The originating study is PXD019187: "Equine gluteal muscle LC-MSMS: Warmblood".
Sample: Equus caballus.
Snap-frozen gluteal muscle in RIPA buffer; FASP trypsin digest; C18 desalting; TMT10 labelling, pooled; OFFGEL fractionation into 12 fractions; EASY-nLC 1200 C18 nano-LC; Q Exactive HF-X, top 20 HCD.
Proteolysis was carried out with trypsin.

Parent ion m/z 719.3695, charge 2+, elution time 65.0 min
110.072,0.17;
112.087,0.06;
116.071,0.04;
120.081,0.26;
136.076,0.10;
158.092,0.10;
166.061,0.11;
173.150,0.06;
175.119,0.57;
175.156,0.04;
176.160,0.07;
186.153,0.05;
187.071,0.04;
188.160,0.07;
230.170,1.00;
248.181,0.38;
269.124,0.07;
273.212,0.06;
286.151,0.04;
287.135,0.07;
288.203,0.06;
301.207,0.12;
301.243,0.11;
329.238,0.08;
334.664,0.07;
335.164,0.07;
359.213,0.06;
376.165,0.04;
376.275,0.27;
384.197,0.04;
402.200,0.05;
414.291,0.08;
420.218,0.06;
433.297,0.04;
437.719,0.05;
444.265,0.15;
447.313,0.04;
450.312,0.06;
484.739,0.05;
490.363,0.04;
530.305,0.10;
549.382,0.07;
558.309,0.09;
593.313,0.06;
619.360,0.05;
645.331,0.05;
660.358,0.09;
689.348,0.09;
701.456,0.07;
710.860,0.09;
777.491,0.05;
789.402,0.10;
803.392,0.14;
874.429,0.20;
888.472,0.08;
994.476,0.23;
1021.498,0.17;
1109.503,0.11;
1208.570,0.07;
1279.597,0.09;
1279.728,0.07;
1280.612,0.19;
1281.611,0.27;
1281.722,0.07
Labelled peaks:
* 175.12 = y1
* 994.48 = y8
* 1109.50 = y9
* 329.24 = b1
* 444.27 = b2
* 558.31 = b3
* 689.35 = b4
* 803.39 = b5
* 874.43 = b6
* 1021.50 = b7
* 158.09 = y1-NH3
* 286.15 = y2-H2O
* 287.14 = y2-NH3
* 301.24 = a1
* 710.86 = p-NH3^2
* 112.09 = Imm-R-NH3
* 120.08 = Imm-F
* 230.17 = cleaved tag
Candidate: [TMT6plex]-VDNMNAFIER - 0.99
Modifications: a TMT 6/10/11-plex tag on the N-terminus
Molecular formula: C59[13C]4H101N16[15N]O19S
Theoretical neutral mass: 1436.7285 Da
Precursor error: -2.8 ppm
Intensity explained: 47%
Backbone bonds with an ion: 8 of 9
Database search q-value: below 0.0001
Protein match: Spectrin beta chain (SPTB, A0A3Q2HTV6)